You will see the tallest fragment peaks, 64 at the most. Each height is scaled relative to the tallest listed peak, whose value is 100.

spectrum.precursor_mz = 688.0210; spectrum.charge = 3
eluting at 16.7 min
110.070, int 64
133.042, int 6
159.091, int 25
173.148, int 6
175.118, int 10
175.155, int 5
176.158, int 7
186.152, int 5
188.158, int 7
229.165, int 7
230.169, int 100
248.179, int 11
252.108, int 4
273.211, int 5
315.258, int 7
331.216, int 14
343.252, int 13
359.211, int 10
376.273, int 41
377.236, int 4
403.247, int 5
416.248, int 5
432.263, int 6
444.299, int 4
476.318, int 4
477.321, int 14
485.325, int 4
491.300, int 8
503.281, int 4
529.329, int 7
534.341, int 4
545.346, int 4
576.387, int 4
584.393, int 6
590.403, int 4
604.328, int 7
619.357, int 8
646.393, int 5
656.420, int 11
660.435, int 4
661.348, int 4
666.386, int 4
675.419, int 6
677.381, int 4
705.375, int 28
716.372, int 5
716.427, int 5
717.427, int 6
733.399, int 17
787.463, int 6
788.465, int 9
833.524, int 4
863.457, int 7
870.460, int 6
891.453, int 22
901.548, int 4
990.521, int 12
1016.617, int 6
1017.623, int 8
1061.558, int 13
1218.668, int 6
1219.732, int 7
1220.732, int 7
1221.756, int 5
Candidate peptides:
#1 (tmt)-IC(cam)TTWVAMHNQDK(tmt) [0.99]
Chemical formula: C84[13C]8H146N22[15N]2O25S2 | Precursor error: -6.3 ppm | Bond coverage: 12 of 12 | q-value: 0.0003 | Order taken from the database: none
Fragment assignments: 110.070 is immonium H, 133.042 is immonium C(cam), 159.091 is immonium W, 230.169 is whole tag, 252.108 is internal HN, 315.258 is a1, 343.252 is b1, 376.273 is y1, 491.300 is y2, 503.281 is b2, 604.328 is b3, 619.357 is y3, 677.381 is a4, 705.375 is b4, 716.372 is y4-NH3, 733.399 is y4, 863.457 is a5, 870.460 is y5, 891.453 is b5, 990.521 is b6, 1061.558 is b7

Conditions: Digest: trypsin. How were the ions fragmented? By HCD.